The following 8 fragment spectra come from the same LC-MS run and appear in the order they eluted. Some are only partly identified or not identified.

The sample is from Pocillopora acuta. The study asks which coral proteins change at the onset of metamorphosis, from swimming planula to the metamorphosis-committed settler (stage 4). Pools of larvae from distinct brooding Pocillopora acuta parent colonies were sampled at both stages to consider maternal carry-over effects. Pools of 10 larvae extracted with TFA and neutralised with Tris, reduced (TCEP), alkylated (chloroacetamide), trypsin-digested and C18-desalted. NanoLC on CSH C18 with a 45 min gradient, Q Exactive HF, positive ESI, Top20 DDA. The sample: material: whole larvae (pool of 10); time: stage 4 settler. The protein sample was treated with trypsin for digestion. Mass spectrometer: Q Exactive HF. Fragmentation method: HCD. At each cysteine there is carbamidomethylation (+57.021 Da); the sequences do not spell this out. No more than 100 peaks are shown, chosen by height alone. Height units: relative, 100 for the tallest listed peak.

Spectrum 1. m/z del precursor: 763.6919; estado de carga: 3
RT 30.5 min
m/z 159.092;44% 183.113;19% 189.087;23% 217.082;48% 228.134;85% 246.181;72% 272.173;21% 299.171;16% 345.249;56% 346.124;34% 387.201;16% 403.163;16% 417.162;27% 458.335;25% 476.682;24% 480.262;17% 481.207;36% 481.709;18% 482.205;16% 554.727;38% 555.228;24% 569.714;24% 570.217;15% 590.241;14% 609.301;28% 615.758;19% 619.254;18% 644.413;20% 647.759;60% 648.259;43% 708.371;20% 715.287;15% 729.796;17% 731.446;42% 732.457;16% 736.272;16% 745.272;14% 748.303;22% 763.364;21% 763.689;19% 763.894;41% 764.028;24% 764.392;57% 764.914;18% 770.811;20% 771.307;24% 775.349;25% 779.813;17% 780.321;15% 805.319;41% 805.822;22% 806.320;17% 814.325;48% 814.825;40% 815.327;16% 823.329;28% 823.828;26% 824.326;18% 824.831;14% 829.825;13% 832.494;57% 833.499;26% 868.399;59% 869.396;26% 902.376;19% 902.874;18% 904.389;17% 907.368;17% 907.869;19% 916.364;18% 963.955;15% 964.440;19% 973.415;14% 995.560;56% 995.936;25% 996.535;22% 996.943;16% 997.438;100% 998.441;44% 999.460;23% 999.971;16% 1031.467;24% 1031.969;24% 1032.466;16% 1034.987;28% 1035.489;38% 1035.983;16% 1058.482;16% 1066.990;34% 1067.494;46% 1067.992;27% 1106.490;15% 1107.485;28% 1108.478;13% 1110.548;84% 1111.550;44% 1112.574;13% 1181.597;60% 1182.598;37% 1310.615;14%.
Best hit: GVAASHDHEGM[Oxidation]ADYTSWIVVK (confidence 0.75)
Peak identities:
- 228.134: b3+
- 246.181: y2+
- 647.759: b13++
- 1181.597: y10+
- 832.494: y7+
- 995.560: y8+
- 345.249: y3+
- 814.325: b16-H2O++
- 1067.494: y19++ M+1
- 159.092: imm. W
- 648.259: b13++ M+1
- 731.446: y6+
- 814.825: b16-H2O++ M+1
- 554.727: b11++
- 1035.489: y19-CH4SO++ M+1
- 1182.598: y10+ M+1
- 481.207: b10++
- 1066.990: y19++
- 823.329: b16++
- 1034.987: y19-CH4SO++
- 1067.992: y19++ M+2
- 833.499: y7+ M+1
- 823.828: b16++ M+1
- 995.936: y17++
- 775.349: b8+
- 458.335: y4+
- 764.028: parent+++ M+1
- 771.307: b15-H2O++ M+1
- 1031.467: y18++
- 1031.969: y18++ M+1
- 555.228: b11++ M+1
- 189.087: internal TS
- 770.811: b15-H2O++
- 644.413: y5+
- 763.689: parent+++
- 907.869: b17-H2O++ M+1
- 916.364: b17++
- 824.326: b16++ M+2
- 481.709: b10++ M+1
- 779.813: b15++
- 907.368: b17-H2O++
- 904.389: b9+
- 815.327: b16-H2O++ M+2
- 1058.482: y19-NH3++
- 1035.983: y19-CH4SO++ M+2
- 299.171: b4+
- 1032.466: y18++ M+2
- 387.201: internal SWI
- 780.321: b15++ M+1
- 963.955: y17-CH4SO++
- 590.241: b12++
- 824.831: b16++ M+3

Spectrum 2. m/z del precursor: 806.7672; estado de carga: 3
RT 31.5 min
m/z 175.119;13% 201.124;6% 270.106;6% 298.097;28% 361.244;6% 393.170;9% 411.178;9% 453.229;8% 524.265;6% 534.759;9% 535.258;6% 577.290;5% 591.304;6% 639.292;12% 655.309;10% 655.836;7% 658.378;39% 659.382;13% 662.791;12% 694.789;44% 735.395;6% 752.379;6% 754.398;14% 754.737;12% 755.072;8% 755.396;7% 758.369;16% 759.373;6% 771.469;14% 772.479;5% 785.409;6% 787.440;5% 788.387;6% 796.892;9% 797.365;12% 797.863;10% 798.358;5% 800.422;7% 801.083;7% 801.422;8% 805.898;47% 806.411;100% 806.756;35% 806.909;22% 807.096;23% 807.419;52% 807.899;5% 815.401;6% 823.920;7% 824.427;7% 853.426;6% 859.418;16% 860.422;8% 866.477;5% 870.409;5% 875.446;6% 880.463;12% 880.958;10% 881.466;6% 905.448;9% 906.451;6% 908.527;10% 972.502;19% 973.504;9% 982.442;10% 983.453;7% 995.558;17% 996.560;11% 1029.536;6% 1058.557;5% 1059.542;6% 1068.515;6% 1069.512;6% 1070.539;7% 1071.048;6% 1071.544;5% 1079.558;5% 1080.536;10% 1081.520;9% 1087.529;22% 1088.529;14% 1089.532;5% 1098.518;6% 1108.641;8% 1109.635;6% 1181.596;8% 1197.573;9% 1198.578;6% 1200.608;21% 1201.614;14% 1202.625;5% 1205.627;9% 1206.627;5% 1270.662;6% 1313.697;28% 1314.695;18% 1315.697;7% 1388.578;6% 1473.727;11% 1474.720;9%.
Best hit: GVGPDKDHVYLQLSHLPAETLK with an M+1 precursor (confidence 0.99)
Chemical formula: C109H173N29O33; Bonds covered: 11 of 21
Peak identities:
- 658.378: y6+
- 995.558: y9+
- 771.469: y7+
- 659.382: y6+ M+1
- 880.463: b16++
- 996.560: y9+ M+1
- 908.527: y8+
- 880.958: b16++ M+1
- 905.448: b9+
- 534.759: b10++
- 453.229: b9++
- 1108.641: y10+
- 1181.596: b11+
- 1070.539: b20-H2O++
- 823.920: b15++
- 824.427: b15++ M+1
- 800.422: parent-H2O+++
- 361.244: y3+
- 906.451: b9+ M+1
- 591.304: b11++
- 735.395: y19+++
- 881.466: b16++ M+2
- 815.401: b15-NH3++
- 1069.512: b10+ M+1
- 535.258: b10++ M+1
- 1071.048: b20-H2O++ M+1
- 1068.515: b10+
- 1109.635: y10+ M+1
- 1071.544: b20-H2O++ M+2
- 866.477: y15-NH3++
- 1079.558: b20++

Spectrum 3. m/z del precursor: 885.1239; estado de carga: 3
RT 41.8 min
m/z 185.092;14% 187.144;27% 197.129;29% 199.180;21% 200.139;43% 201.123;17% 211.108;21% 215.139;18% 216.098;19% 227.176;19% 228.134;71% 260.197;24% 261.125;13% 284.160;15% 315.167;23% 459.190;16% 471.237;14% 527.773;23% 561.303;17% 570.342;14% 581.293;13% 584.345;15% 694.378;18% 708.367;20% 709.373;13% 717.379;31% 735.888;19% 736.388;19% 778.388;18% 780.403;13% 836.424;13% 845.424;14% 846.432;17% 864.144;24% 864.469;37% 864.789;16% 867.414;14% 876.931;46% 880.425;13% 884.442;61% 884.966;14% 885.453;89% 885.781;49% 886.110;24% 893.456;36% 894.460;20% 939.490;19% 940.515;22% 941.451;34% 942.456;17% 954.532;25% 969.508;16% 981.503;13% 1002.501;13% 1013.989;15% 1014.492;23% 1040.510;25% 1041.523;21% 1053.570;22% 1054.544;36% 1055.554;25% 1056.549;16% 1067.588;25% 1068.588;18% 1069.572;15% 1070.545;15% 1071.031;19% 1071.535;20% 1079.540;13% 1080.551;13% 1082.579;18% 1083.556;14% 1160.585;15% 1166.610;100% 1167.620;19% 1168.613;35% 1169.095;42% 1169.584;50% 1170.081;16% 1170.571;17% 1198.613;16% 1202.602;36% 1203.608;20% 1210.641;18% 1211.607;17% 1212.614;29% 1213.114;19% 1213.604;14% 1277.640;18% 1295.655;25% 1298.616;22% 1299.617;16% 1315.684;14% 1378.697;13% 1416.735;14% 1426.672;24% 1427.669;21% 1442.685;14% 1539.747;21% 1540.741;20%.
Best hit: NLSPVITEEKLQEEFGQFGTVER with an M+3 precursor (confidence 0.98)
Chemical formula: C117H184N30O40; Bonds covered: 12 of 22
Peak identities:
- 228.134: b2+
- 200.139: a2+
- 893.456: y8+
- 1168.613: y20++
- 1040.510: y9+
- 1426.672: y12+
- 315.167: b3+
- 1014.492: y17++ M+1
- 1298.616: y11+
- 211.108: b2-NH3+
- 1427.669: y12+ M+1
- 1539.747: y13+
- 1540.741: y13+ M+1
- 708.367: y6+
- 894.460: y8+ M+1
- 561.303: y5+
- 1299.617: y11+ M+1
- 1070.545: y18++
- 1013.989: y17++
- 284.160: internal SPV
- 836.424: y7+
- 709.373: y6+ M+1

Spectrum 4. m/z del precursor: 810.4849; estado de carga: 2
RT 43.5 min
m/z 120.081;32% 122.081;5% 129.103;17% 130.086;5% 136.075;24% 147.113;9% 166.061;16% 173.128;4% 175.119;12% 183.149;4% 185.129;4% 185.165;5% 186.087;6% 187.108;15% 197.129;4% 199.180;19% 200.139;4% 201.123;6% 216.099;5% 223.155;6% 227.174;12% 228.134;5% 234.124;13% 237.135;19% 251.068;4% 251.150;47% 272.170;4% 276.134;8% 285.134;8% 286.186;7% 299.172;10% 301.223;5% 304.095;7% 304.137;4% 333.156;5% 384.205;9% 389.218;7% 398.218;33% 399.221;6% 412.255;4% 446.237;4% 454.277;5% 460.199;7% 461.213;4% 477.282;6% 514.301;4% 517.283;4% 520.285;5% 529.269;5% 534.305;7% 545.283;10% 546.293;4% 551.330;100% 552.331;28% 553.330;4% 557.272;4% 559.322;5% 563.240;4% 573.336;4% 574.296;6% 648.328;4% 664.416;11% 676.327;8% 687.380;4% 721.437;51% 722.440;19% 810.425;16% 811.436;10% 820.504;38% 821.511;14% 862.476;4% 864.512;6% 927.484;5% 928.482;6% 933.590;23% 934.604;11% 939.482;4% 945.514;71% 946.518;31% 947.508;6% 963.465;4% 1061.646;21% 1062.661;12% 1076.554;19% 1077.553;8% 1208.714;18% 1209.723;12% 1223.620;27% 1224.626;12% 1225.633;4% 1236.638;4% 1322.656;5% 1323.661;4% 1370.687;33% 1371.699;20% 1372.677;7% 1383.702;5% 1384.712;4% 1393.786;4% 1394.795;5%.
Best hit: LLGQFQLVGIPPAPR[Methyl] (confidence 0.50)
Peak identities:
- 551.330: y5+
- 721.437: y7+
- 820.504: y8+
- 120.081: imm. F
- 552.331: y5+ M+1
- 933.590: y9+
- 1061.646: y10+
- 722.440: y7+ M+1
- 199.180: a2+
- 1208.714: y11+
- 821.511: y8+ M+1
- 1209.723: y11+ M+1
- 227.174: b2+
- 664.416: y6+
- 299.172: internal LGQ
- 286.186: y2+
- 534.305: y5-NH3+
- 389.218: internal FQL
- 333.156: internal GQF
- 454.277: y4+
- 1394.795: y13+ M+1
- 559.322: b5+
- 412.255: b4+
- 446.237: internal LGQF
- 553.330: y5+ M+2
- 687.380: b6+
- 1393.786: y13+
- 461.213: internal GQFQ

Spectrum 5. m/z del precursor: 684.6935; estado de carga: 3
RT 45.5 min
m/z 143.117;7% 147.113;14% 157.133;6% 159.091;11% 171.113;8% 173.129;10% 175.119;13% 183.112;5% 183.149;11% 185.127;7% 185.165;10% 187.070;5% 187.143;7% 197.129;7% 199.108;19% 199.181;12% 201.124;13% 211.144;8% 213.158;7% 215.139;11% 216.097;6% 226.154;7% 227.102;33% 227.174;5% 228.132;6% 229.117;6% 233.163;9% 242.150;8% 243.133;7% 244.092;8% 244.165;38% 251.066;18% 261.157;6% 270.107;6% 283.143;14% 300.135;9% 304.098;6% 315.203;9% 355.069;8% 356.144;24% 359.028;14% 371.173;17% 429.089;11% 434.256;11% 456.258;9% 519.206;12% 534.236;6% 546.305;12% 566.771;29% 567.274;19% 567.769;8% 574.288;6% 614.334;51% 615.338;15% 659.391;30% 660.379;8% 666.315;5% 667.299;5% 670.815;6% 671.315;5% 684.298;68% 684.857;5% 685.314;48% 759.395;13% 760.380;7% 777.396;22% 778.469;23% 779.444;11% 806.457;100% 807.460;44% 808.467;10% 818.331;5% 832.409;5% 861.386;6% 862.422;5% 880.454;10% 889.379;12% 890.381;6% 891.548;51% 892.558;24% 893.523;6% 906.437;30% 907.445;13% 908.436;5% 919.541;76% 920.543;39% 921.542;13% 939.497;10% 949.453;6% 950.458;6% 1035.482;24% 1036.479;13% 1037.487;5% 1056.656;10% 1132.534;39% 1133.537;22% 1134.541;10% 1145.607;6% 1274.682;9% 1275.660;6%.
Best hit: FRLELFLPEEYPMAAPK with an M+1 precursor (confidence 0.99)
Chemical formula: C98H147N21O25S; Bonds covered: 11 of 16; Protein: UBC core domain-containing protein (pdam_00010941, A0A3M6UGY3)
Peak identities:
- 806.457: b6+
- 919.541: b7+
- 614.334: y6+
- 891.548: a7+
- 807.460: b6+ M+1
- 920.543: b7+ M+1
- 1132.534: y10+
- 244.165: y2+
- 227.102: internal PE
- 659.391: b5+
- 906.437: y8+
- 566.771: y10++
- 892.558: a7+ M+1
- 1035.482: y9+
- 356.144: internal PEE
- 777.396: y7+
- 1133.537: y10+ M+1
- 567.274: y10++ M+1
- 199.108: internal PE-CO
- 371.173: internal PMAA
- 615.338: y6+ M+1
- 147.113: y1+
- 921.542: b7+ M+2
- 907.445: y8+ M+1
- 1036.479: y9+ M+1
- 759.395: b12-NH3++
- 546.305: b4+
- 519.206: internal PEEY
- 183.149: internal LP-CO
- 215.139: internal LE-CO
- 808.467: b6+ M+2
- 1134.541: y10+ M+2
- 1274.682: b10+
- 315.203: y3+
- 300.135: internal PMA
- 211.144: internal LP
- 243.133: internal LE
- 226.154: y2-H2O+
- 1037.487: y9+ M+2

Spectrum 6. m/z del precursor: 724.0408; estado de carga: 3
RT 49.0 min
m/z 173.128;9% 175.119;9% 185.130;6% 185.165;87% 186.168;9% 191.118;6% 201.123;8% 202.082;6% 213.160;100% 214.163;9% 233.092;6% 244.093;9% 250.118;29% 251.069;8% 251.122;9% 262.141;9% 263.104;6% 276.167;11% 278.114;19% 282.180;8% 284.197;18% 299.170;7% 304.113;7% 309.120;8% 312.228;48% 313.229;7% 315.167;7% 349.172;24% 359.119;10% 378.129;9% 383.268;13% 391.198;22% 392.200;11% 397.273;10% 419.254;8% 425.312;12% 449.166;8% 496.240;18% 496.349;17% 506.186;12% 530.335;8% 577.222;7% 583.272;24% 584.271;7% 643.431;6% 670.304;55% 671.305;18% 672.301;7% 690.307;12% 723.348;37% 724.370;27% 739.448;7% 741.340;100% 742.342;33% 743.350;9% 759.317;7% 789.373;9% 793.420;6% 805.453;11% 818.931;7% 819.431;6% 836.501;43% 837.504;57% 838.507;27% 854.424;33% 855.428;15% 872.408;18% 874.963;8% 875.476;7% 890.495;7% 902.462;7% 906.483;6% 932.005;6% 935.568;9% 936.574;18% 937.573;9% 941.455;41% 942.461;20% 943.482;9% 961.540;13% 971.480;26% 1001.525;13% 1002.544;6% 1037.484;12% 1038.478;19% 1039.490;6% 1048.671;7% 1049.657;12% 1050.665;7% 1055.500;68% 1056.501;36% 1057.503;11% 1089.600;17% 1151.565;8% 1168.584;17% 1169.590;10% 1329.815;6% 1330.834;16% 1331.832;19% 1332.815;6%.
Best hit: VIVLAFDDQINSLASSFSDK with an M+1 precursor (confidence 0.99)
Chemical formula: C97H153N23O33; Bonds covered: 14 of 19; Protein: VWFA domain-containing protein (PMEA_00008792, A0AAU9WQN1)
Peak identities:
- 741.340: y7+
- 213.160: b2+
- 185.165: a2+
- 1055.500: y10+
- 670.304: y6+
- 312.228: b3+
- 941.455: y9+
- 1056.501: y10+ M+1
- 742.342: y7+ M+1
- 854.424: y8+
- 349.172: y3+
- 583.272: y5+
- 942.461: y9+ M+1
- 1038.478: y10-NH3+
- 671.305: y6+ M+1
- 496.240: y4+
- 284.197: internal VLA
- 496.349: b5+
- 1168.584: y11+
- 855.428: y8+ M+1
- 1001.525: b9+
- 425.312: b4+
- 506.186: internal FDDQ
- 1037.484: y10-H2O+
- 1057.503: y10+ M+2
- 359.119: internal DDQ
- 1169.590: y11+ M+1
- 262.141: y2+
- 214.163: b2+ M+1
- 244.093: internal DQ
- 743.350: y7+ M+2
- 186.168: a2+ M+1
- 173.128: internal SL-CO
- 378.129: internal FDD
- 1151.565: y11-NH3+
- 201.123: internal SL
- 449.166: internal AFDD
- 313.229: b3+ M+1
- 315.167: internal INS
- 584.271: y5+ M+1
- 1039.490: y10-NH3+ M+1
- 202.082: internal NS
- 263.104: internal FD
- 185.130: internal LA

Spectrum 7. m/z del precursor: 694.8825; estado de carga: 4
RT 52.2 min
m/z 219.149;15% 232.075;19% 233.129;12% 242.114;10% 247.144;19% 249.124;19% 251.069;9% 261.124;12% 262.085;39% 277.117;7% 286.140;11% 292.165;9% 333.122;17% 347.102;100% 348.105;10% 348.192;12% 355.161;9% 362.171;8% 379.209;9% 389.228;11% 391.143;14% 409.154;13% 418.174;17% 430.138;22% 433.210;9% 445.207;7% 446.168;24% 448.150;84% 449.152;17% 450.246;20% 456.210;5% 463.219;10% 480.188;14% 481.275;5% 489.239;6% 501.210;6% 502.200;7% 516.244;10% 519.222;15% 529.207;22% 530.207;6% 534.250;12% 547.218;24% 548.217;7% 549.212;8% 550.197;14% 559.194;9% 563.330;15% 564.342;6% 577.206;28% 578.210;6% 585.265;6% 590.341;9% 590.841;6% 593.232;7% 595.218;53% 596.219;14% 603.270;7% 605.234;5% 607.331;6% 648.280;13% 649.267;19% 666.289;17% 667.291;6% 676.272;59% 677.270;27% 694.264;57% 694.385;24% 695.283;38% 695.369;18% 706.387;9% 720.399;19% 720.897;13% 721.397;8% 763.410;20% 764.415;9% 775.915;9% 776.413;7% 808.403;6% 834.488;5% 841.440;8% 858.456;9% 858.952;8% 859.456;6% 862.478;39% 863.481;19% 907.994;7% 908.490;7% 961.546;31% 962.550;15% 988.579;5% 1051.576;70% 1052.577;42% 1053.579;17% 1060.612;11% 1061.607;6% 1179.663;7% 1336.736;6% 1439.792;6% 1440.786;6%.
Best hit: LLHDQVGVVVFEPYKPLFMLAFGR with an M+1 precursor (confidence 0.99)
Chemical formula: C134H203N31O31S; Bonds covered: 12 of 23; Protein: Coatomer subunit alpha (PMEA_00034758, A0AAU9WA95)
Peak identities:
- 1051.576: y9+
- 1052.577: y9+ M+1
- 862.478: b8+
- 961.546: b9+
- 450.246: y4+
- 763.410: b7+
- 863.481: b8+ M+1
- 720.399: y12++
- 1053.579: y9+ M+2
- 962.550: b9+ M+1
- 563.330: y5+
- 720.897: y12++ M+1
- 1060.612: b10+
- 706.387: b6+
- 775.915: y13-H2O++
- 590.341: y10++
- 764.415: b7+ M+1
- 379.209: y3+
- 858.456: y14++
- 858.952: y14++ M+1
- 721.397: y12++ M+2
- 841.440: y7+
- 908.490: y15++ M+1
- 907.994: y15++
- 776.413: y13-H2O++ M+1
- 1179.663: y10+
- 1439.792: y12+
- 859.456: y14++ M+2
- 1061.607: b10+ M+1
- 1440.786: y12+ M+1
- 1336.736: b12+
- 590.841: y10++ M+1
- 834.488: a8+
- 481.275: b9++

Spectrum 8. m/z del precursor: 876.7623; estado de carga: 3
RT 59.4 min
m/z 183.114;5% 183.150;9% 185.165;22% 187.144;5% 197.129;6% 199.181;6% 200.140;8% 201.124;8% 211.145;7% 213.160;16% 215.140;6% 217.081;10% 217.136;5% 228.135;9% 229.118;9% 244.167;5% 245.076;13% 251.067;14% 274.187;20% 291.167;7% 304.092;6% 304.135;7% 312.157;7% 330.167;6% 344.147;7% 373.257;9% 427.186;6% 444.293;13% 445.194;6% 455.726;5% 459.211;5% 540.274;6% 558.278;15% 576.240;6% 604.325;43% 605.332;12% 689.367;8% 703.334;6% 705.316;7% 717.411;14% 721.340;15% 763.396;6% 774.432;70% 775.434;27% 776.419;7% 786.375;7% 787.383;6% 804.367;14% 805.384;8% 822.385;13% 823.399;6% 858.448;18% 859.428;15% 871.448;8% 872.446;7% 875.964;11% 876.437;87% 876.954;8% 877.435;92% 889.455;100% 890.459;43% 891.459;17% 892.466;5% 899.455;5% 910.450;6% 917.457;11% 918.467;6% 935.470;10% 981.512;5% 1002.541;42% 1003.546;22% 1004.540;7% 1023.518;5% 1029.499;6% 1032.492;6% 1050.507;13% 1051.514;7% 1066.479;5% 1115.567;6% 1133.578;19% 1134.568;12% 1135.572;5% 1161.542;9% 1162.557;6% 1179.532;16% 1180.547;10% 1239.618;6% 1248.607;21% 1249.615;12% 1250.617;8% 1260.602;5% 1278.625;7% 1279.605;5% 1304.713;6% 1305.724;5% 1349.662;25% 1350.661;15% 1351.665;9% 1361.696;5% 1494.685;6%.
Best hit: LVEDTYTLDEVTDMLDGLCAVVR with an M+1 precursor (confidence 0.99)
Chemical formula: C112H183N27O41S2; Bonds covered: 18 of 22
Peak identities:
- 889.455: y8+
- 774.432: y7+
- 604.325: y5+
- 890.459: y8+ M+1
- 1002.541: y9+
- 775.434: y7+ M+1
- 1349.662: y12+
- 1003.546: y9+ M+1
- 185.165: a2+
- 1248.607: y11+
- 274.187: y2+
- 1133.578: y10+
- 891.459: y8+ M+2
- 1179.532: b10+
- 213.160: b2+
- 721.340: b6+
- 558.278: b5+
- 1350.661: y12+ M+1
- 804.367: b7-H2O+
- 717.411: y6+
- 444.293: y4+
- 245.076: internal ED
- 1050.507: b9+
- 822.385: b7+
- 605.332: y5+ M+1
- 1249.615: y11+ M+1
- 917.457: b8-H2O+
- 217.081: internal DT
- 935.470: b8+
- 229.118: internal VE
- 1161.542: b10-H2O+
- 373.257: y3+
- 1351.665: y12+ M+2
- 201.124: internal VT
- 871.448: y8-H2O+
- 1250.617: a11+
- 344.147: internal VED
- 1051.514: b9+ M+1
- 872.446: y8-H2O+ M+1
- 1004.540: y9+ M+2
- 1278.625: b11+
- 312.157: internal TLD-H2O
- 540.274: b5-H2O+
- 703.334: b6-H2O+
- 1032.492: b9-H2O+
- 215.140: internal TL
- 197.129: internal TL-H2O
- 1494.685: b13+
- 445.194: internal VEDT
- 918.467: b8-H2O+ M+1
- 330.167: internal TLD
- 1115.567: y10-H2O+
- 183.114: internal VT-H2O
- 187.144: internal TL-CO
- 892.466: y8+ M+3
- 1260.602: b11-H2O+
- 459.211: internal TLDE